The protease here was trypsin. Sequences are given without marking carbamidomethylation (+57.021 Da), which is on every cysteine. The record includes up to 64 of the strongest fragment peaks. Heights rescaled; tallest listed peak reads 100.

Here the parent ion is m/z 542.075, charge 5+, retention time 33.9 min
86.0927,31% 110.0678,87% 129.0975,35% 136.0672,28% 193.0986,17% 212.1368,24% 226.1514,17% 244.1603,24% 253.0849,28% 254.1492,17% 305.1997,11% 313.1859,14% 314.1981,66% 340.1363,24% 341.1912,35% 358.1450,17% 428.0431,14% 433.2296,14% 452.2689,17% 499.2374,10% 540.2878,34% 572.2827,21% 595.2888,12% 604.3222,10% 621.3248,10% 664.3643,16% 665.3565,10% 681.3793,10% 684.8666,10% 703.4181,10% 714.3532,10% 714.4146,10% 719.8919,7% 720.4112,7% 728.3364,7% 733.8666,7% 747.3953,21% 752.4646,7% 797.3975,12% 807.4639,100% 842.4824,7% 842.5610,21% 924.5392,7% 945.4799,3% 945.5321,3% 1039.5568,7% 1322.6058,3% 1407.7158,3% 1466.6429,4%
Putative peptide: RGVRPDM[+15.9949]VTDQTSAHDPLHGYLPK
How sure: 90%
Other candidates: none
Mods: oxidation on M7 | Elemental formula: C116H184N36O37S | Bonds covered: 8 of 23 | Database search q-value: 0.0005 | Neutral mass: 2705.339 Da
Peak labels:
226.1514 → b4-H2O(2+)
244.1603 → y2
313.1859 → b3
341.1912 → b6(2+)
358.1450 → int HGY
452.2689 → b4-NH3
572.2827 → b10(2+)
664.3643 → b6-NH3
665.3565 → b6-NH3 iso1
681.3793 → b6
714.3532 → y19(3+)
714.4146 → y6
924.5392 → y8
1039.5568 → y9